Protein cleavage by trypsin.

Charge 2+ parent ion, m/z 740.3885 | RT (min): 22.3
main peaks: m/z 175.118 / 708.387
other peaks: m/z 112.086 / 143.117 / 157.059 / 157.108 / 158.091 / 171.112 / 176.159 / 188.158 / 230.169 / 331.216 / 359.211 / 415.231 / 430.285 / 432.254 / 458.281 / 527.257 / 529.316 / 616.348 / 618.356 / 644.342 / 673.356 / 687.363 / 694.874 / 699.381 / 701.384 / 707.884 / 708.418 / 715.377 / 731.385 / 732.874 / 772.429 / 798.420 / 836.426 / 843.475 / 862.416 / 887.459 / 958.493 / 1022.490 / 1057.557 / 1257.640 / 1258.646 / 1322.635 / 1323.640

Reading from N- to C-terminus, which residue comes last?
Arginine, i.e. R.

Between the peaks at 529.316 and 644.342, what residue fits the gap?
It works out to 115.026, which fits aspartate (D) (residue mass 115.027).

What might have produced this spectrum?
(tmt)-EVADAM(ox)VSSGLR - confident, 99%

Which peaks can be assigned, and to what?
112.09 (R-NH3 immonium), 157.11 (y1-H2O), 158.09 (y1-NH3), 175.12 (y1), 230.17 (whole tag), 331.22 (a1), 359.21 (b1), 415.23 (y4-NH3), 430.29 (a2), 432.25 (y4), 458.28 (b2), 529.32 (b3), 616.35 (a4), 618.36 (y6), 644.34 (b4), 708.39 (prec-CH4SO(2+)), 715.38 (b5), 731.39 (prec-H2O(2+)), 772.43 (y8-CH4SO), 798.42 (b6-CH4SO), 836.43 (y8), 862.42 (b6), 887.46 (y9-CH4SO), 958.49 (y10-CH4SO), 1022.49 (y10), 1057.56 (y11-CH4SO)

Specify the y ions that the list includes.
y1, y4, y6, y8 and y10.

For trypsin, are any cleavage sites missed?
Zero.

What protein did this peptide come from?
Alpha-galactosidase (HaLaN_16849, A0A699ZJS6, Haematococcus lacustris), residues 55 to 66.